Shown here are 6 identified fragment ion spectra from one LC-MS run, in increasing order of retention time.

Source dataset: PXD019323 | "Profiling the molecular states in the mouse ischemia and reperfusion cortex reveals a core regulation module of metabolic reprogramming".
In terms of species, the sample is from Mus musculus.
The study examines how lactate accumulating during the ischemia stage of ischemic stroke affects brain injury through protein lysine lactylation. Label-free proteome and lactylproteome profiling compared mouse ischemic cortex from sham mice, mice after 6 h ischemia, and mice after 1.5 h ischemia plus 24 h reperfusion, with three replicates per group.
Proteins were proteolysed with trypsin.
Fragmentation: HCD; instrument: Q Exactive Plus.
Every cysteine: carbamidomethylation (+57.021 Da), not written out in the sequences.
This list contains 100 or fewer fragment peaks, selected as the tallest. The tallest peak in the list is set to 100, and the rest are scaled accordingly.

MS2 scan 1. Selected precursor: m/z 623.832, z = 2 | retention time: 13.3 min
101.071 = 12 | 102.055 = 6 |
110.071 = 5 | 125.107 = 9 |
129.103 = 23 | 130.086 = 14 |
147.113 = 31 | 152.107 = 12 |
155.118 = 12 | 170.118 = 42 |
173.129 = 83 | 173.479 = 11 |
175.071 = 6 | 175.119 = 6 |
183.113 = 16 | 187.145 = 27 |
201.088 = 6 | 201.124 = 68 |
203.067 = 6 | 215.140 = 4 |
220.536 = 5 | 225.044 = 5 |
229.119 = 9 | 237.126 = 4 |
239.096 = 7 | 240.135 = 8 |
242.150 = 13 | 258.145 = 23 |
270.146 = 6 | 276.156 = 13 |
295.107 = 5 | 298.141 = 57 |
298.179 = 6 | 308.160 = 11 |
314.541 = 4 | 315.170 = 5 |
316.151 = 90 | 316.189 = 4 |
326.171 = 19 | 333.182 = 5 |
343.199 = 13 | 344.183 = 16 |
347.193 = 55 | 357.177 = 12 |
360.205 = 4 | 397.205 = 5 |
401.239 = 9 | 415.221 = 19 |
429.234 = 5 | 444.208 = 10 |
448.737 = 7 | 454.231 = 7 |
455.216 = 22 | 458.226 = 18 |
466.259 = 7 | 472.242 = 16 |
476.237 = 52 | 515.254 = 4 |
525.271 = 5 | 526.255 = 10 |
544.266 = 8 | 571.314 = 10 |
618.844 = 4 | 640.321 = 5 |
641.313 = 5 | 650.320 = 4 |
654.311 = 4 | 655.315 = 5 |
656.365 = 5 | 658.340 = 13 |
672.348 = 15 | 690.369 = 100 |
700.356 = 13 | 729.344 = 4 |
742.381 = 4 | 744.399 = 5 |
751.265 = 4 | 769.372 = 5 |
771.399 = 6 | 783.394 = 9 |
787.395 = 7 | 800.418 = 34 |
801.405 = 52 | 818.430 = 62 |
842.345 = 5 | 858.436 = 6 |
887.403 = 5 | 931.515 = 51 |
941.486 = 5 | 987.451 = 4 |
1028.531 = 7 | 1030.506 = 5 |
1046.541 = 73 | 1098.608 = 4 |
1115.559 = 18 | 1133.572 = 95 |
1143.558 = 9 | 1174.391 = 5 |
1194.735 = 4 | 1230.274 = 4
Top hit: LSDLQK(hib)EAEK (high)
Fragment annotation: 147.113 = y1, 276.156 = y2, 347.193 = y3, 476.237 = y4, 690.369 = y5, 818.430 = y6, 931.515 = y7, 466.259 = y7^2+, 1046.541 = y8, 1133.572 = y9, 201.124 = b2, 316.151 = b3, 429.234 = b4, 129.103 = y1-H2O, 130.086 = y1-NH3, 258.145 = y2-H2O, 458.226 = y4-H2O, 800.418 = y6-H2O, 801.405 = y6-NH3, 1028.531 = y8-H2O, 1115.559 = y9-H2O, 183.113 = b2-H2O, 298.141 = b3-H2O, 173.129 = a2, 401.239 = a4, 175.071 = internal SD-CO, 201.088 = internal EA, 203.067 = internal SD, 229.119 = internal DL, 242.150 = internal LQ, 316.189 = internal K(hib)E-CO, 326.171 = internal K(hib)E-H2O, 343.199 = internal QK(hib), 344.183 = internal K(hib)E, 357.177 = internal DLQ, 415.221 = internal K(hib)EA, 444.208 = internal SDLQ, 454.231 = internal QK(hib)E-H2O, 472.242 = internal QK(hib)E, 544.266 = internal K(hib)EAE, 571.314 = internal DLQK(hib), 101.071 = immonium Q, 102.055 = immonium E

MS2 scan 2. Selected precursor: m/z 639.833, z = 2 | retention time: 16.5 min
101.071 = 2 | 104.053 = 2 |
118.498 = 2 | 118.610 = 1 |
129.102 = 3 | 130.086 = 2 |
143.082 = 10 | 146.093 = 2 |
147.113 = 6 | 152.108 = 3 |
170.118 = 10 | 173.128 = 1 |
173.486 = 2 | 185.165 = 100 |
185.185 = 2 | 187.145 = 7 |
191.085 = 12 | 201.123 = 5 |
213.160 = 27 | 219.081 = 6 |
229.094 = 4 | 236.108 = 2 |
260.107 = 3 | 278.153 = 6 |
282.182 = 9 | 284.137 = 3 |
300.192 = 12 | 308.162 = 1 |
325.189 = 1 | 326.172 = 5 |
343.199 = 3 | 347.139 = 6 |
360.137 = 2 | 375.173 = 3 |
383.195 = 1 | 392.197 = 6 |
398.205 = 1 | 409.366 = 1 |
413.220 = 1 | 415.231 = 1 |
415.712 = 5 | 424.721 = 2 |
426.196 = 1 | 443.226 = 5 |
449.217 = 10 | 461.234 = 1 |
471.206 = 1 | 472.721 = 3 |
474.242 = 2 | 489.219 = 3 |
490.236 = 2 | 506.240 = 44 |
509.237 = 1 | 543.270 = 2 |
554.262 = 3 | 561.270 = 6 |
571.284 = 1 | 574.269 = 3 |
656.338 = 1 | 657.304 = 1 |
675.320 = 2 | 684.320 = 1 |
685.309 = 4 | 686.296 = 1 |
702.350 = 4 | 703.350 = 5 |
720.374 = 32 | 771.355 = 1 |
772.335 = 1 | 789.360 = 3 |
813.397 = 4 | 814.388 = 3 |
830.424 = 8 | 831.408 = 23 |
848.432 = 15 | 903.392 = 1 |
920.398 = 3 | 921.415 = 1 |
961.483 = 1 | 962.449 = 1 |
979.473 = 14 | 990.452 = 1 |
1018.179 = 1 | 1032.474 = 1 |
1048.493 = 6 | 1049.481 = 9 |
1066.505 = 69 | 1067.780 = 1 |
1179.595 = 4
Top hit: VISMQK(hib)GGNMK (high)
Fragment annotation: 147.113 = y1, 278.153 = y2, 392.197 = y3, 449.217 = y4, 506.240 = y5, 720.374 = y6, 848.432 = y7, 424.721 = y7^2+, 979.473 = y8, 490.236 = y8^2+, 1066.505 = y9, 1179.595 = y10, 213.160 = b2, 300.192 = b3, 129.102 = y1-H2O, 130.086 = y1-NH3, 375.173 = y3-NH3, 489.219 = y5-NH3, 703.350 = y6-NH3, 831.408 = y7-NH3, 962.449 = y8-NH3, 1048.493 = y9-H2O, 1049.481 = y9-NH3, 282.182 = b3-H2O, 413.220 = b4-H2O, 185.165 = a2, 173.128 = internal IS-CO, 191.085 = internal SM-CO, 201.123 = internal IS, 219.081 = internal SM, 229.094 = internal GGN, 260.107 = internal MQ, 343.199 = internal QK(hib), 347.139 = internal SMQ, 360.137 = internal GGNM, 443.226 = internal K(hib)GGN, 474.242 = internal MQK(hib), 561.270 = internal SMQK(hib), 101.071 = immonium Q, 104.053 = immonium M

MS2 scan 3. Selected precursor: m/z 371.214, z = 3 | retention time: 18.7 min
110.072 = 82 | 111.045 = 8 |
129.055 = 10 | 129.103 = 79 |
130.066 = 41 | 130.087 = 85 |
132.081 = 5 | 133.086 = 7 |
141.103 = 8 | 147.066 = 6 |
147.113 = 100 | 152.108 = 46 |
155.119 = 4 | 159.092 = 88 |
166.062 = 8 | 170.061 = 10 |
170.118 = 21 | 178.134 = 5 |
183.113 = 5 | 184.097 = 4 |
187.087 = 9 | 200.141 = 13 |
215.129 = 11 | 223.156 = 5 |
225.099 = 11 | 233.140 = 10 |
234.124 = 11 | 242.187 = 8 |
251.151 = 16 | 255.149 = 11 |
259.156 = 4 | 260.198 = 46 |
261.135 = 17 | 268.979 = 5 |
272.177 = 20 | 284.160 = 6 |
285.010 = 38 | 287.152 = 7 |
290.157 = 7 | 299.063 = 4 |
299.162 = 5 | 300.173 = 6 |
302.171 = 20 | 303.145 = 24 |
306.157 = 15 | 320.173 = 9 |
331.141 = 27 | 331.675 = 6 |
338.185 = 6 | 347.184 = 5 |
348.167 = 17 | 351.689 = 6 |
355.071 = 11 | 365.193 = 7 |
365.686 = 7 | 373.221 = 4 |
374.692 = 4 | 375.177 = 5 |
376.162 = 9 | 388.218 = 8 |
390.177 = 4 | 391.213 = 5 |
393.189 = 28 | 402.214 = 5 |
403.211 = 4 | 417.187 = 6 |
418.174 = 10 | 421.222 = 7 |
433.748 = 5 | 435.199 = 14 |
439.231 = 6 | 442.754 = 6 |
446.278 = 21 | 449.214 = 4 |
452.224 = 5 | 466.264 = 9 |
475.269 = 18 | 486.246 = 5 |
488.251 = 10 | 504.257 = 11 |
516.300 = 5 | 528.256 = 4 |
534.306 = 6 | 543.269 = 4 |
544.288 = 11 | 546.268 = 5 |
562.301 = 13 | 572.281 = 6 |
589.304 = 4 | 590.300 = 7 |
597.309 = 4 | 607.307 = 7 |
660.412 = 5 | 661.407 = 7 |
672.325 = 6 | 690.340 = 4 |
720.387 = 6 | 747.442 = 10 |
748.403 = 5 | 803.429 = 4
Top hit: NLHSK(hib)WLK (high)
Fragment annotation: 147.113 = y1, 260.198 = y2, 446.278 = y3, 660.412 = y4, 747.442 = y5, 442.754 = y6^2+, 365.193 = b3, 452.224 = b4, 129.103 = y1-H2O, 130.087 = y1-NH3, 242.187 = y2-H2O, 215.129 = y3-NH3^2+, 433.748 = y6-H2O^2+, 347.184 = b3-H2O, 348.167 = b3-NH3, 435.199 = b4-NH3, 200.141 = a2, 320.173 = internal LHS-H2O, 338.185 = internal LHS, 421.222 = internal HSK(hib)-H2O, 439.231 = internal HSK(hib), 488.251 = internal SK(hib)W, 110.072 = immonium H, 159.092 = immonium W

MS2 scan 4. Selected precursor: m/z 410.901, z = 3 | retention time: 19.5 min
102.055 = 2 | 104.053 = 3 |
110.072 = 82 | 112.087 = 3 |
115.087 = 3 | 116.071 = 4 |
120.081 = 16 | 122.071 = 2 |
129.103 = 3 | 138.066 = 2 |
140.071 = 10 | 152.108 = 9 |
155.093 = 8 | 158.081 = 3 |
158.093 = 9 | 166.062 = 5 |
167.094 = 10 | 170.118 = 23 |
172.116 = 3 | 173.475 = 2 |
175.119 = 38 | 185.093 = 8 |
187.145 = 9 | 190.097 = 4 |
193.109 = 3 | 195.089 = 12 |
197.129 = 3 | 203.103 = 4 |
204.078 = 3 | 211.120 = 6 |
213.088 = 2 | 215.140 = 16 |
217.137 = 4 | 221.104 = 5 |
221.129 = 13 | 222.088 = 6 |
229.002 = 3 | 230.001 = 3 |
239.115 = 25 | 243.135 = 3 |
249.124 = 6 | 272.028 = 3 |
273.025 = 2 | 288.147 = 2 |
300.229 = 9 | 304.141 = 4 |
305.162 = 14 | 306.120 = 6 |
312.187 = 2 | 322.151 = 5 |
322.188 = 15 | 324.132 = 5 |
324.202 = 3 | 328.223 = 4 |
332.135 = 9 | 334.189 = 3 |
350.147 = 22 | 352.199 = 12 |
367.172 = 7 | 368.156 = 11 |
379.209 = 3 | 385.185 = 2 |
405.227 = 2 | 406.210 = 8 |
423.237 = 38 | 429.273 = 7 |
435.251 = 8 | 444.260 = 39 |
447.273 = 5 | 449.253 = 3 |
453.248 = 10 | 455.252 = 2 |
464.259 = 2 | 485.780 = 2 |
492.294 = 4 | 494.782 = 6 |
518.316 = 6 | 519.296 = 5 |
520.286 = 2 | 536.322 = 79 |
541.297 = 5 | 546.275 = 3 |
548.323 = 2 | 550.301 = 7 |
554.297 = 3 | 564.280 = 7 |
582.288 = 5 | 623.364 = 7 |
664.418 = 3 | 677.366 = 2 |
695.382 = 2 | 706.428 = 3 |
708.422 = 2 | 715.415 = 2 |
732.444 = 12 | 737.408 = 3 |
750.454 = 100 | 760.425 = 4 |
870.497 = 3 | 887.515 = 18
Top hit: IETHK(hib)LTFR (high)
Fragment annotation: 175.119 = y1, 322.188 = y2, 423.237 = y3, 536.322 = y4, 750.454 = y5, 887.515 = y6, 444.260 = y6^2+, 494.782 = y7^2+, 243.135 = b2, 695.382 = b5, 158.093 = y1-NH3, 305.162 = y2-NH3, 406.210 = y3-NH3, 518.316 = y4-H2O, 519.296 = y4-NH3, 732.444 = y5-H2O, 435.251 = y6-H2O^2+, 485.780 = y7-H2O^2+, 550.301 = y8-H2O^2+, 677.366 = b5-H2O, 215.140 = a2, 405.227 = prec-NH3^3+, 211.120 = internal TH-CO, 221.104 = internal TH-H2O, 221.129 = internal TF-CO, 239.115 = internal TH, 249.124 = internal TF, 300.229 = internal K(hib)L-CO, 324.202 = internal HK(hib)-CO, 328.223 = internal K(hib)L, 350.147 = internal ETH-H2O, 352.199 = internal HK(hib), 368.156 = internal ETH, 429.273 = internal K(hib)LT, 453.248 = internal THK(hib), 582.288 = internal ETHK(hib), 102.055 = immonium E, 110.072 = immonium H, 112.087 = immonium R-NH3, 120.081 = immonium F

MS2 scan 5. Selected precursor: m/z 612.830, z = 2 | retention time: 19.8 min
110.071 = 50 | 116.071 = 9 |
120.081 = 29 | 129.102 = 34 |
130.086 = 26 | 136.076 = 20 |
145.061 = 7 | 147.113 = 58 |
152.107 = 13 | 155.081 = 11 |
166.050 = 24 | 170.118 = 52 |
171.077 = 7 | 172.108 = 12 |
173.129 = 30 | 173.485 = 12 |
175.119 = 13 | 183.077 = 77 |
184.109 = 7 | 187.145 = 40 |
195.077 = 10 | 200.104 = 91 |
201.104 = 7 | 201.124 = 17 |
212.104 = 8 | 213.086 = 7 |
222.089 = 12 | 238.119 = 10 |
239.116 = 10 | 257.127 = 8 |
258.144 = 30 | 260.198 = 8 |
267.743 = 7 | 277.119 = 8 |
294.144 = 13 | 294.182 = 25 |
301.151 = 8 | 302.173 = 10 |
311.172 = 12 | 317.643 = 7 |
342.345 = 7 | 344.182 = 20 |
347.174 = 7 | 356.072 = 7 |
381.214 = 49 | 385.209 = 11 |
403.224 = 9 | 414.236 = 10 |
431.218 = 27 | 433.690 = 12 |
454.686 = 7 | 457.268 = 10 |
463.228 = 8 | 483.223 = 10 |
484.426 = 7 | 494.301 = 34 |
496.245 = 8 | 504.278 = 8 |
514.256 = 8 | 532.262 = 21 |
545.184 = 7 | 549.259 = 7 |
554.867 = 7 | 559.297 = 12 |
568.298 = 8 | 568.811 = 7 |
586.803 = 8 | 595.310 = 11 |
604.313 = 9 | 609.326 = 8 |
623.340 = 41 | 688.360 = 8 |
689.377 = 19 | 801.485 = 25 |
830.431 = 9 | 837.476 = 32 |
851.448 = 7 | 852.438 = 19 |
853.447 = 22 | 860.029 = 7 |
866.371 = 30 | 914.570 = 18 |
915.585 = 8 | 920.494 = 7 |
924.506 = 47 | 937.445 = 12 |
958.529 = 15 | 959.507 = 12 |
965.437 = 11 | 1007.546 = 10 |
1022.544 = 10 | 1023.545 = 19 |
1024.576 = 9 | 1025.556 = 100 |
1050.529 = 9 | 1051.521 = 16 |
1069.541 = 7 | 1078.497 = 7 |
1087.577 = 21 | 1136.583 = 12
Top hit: AQTSK(hib)ELSFK (high)
Fragment annotation: 147.113 = y1, 294.182 = y2, 381.214 = y3, 494.301 = y4, 623.340 = y5, 837.476 = y6, 924.506 = y7, 1025.556 = y8, 200.104 = b2, 301.151 = b3, 129.102 = y1-H2O, 130.086 = y1-NH3, 1007.546 = y8-H2O, 504.278 = y8-H2O^2+, 1136.583 = y9-NH3, 568.298 = y9-H2O^2+, 183.077 = b2-NH3, 172.108 = a2, 604.313 = prec-NH3^2+, 431.218 = internal SK(hib)E, 457.268 = internal K(hib)EL, 532.262 = internal TSK(hib)E, 120.081 = immonium F

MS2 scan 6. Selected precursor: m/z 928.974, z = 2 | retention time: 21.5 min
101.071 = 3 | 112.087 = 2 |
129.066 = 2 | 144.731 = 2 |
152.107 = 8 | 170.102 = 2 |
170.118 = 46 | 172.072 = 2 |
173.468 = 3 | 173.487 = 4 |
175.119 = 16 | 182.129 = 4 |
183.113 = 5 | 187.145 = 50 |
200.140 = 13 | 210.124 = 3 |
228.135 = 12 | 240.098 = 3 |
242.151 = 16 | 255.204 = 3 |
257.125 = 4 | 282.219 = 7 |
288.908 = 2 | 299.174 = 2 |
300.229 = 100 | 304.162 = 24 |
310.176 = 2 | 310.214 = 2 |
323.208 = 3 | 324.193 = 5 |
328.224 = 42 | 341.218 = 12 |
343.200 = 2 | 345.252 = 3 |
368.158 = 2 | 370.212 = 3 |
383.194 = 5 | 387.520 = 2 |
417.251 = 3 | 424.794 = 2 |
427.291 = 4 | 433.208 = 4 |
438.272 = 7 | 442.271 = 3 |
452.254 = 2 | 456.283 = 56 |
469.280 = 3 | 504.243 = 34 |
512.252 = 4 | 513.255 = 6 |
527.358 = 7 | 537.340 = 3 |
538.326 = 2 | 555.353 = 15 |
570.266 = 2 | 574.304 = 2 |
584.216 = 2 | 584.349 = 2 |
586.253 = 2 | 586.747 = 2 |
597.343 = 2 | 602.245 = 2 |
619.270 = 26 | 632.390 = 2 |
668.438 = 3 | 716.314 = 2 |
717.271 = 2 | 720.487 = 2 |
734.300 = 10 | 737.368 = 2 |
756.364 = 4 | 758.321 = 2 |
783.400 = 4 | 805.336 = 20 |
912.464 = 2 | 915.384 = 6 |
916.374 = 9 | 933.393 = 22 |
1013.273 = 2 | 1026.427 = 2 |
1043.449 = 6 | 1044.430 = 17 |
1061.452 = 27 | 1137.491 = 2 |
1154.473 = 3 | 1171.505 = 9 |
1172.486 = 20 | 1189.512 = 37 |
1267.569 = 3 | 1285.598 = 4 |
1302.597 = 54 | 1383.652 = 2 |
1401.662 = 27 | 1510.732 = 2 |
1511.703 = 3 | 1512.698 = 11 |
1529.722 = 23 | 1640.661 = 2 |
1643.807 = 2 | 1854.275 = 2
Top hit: K(hib)IQVLQQQADDAEER (high)
Fragment annotation: 175.119 = y1, 304.162 = y2, 433.208 = y3, 504.243 = y4, 619.270 = y5, 734.300 = y6, 805.336 = y7, 933.393 = y8, 1061.452 = y9, 1189.512 = y10, 1302.597 = y11, 1401.662 = y12, 1529.722 = y13, 328.224 = b2, 456.283 = b3, 555.353 = b4, 668.438 = b5, 602.245 = y5-NH3, 717.271 = y6-NH3, 915.384 = y8-H2O, 916.374 = y8-NH3, 1043.449 = y9-H2O, 1044.430 = y9-NH3, 1171.505 = y10-H2O, 1172.486 = y10-NH3, 586.253 = y10-H2O^2+, 586.747 = y10-NH3^2+, 1383.652 = y12-H2O, 1511.703 = y13-H2O, 1512.698 = y13-NH3, 756.364 = y13-H2O^2+, 310.214 = b2-H2O, 438.272 = b3-H2O, 537.340 = b4-H2O, 538.326 = b4-NH3, 187.145 = a1, 300.229 = a2, 527.358 = a4, 200.140 = internal QV-CO, 228.135 = internal QV, 242.151 = internal IQ, 257.125 = internal QQ, 341.218 = internal IQV, 370.212 = internal LQQ, 469.280 = internal QVLQ, 101.071 = immonium Q, 112.087 = immonium R-NH3